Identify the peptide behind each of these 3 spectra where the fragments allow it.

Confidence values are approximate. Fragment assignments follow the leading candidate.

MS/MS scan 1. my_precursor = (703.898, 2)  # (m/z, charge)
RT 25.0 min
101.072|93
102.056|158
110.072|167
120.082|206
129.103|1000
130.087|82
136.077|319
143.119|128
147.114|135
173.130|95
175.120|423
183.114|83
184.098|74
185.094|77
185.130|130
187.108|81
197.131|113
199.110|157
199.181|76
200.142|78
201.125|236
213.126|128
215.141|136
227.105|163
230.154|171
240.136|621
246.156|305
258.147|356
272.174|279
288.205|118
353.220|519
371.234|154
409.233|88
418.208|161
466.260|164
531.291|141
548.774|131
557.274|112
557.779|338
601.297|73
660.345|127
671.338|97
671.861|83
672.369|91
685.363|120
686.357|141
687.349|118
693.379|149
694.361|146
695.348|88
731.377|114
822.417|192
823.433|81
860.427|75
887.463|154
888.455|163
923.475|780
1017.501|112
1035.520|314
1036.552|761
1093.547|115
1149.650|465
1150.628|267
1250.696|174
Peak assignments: 175.120: y1+, 272.174: y2+, 409.233: y3+, 466.260: y4+, 693.379: y6+, 822.417: y7+, 923.475: y8+, 1036.552: y9+, 1149.650: y10+, 1250.696: y11+, 258.147: b2+, 371.234: b3+, 240.136: b2-H2O+, 353.220: b3-H2O+, 129.103: a1+, 230.154: a2+, 197.131: TL-H2O internal, 215.141: TL internal, 102.056: imm E, 110.072: imm H
Assignment: (cam)-VTLITENLGHPR
Confidence: 80%
Next best: none

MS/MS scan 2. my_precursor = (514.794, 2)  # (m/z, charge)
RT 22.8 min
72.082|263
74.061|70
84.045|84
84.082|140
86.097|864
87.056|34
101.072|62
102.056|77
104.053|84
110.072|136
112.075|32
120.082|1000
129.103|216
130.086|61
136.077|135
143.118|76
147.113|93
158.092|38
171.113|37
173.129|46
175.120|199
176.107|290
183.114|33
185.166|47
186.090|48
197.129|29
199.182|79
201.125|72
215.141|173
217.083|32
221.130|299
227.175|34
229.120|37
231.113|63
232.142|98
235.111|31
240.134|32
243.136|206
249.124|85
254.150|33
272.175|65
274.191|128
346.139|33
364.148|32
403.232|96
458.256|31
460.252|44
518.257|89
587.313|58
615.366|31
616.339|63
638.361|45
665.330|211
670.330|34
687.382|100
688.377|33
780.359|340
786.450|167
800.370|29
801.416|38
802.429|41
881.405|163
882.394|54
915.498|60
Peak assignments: 175.120: y1+, 232.142: y2+, 460.252: y4+, 616.339: y5+, 687.382: y6+, 786.450: y7+, 915.498: y8+, 458.256: y8++, 243.136: b2+, 158.092: y1-NH3+, 215.141: a2+, 72.082: imm V, 84.045: imm E-H2O, 86.097: imm L/I, 102.056: imm E
Assignment: IEVAK(fo)LDGR
Confidence: 90%
Next best: none

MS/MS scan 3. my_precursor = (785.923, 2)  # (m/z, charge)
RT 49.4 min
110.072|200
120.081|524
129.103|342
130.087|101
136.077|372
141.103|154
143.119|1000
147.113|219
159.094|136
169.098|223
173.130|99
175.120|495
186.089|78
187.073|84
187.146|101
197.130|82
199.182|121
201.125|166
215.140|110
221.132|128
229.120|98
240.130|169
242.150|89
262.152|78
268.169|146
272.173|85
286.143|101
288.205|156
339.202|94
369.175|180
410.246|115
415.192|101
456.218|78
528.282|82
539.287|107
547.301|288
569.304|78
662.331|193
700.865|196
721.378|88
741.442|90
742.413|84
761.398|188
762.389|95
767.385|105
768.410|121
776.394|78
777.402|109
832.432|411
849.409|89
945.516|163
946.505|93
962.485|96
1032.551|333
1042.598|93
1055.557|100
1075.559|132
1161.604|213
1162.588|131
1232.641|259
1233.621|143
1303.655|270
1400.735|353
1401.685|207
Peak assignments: 175.120: y1+, 262.152: y2+, 547.301: y4+, 662.331: y5+, 761.398: y6+, 832.432: y7+, 945.516: y8+, 1032.551: y9+, 1161.604: y10+, 1232.641: y11+, 1303.655: y12+, 1400.735: y13+, 700.865: y13++, 268.169: b2+, 339.202: b3+, 410.246: b4+, 539.287: b5+, 721.378: b7-H2O+, 143.119: a1+, 777.402: parent-NH3++, 141.103: PA-CO internal, 169.098: PA internal, 173.130: SL-CO internal, 201.125: SL internal, 286.143: AVD internal, 159.094: imm W
Assignment: (cam)-LPAAESLAVDWVSR
Confidence: 85%
Next best: none

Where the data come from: Derived from Homo sapiens. Pediatric focal segmental glomerulosclerosis patients were compared by steroid response to find proteins and pathways linked to steroid resistance. Formalin-fixed paraffin-embedded renal biopsies from steroid-sensitive and steroid-resistant patients were profiled by label-free LC-MS/MS proteomics. Enzymatic digestion was performed using trypsin. Instrument: Q Exactive HF; fragmentation: HCD.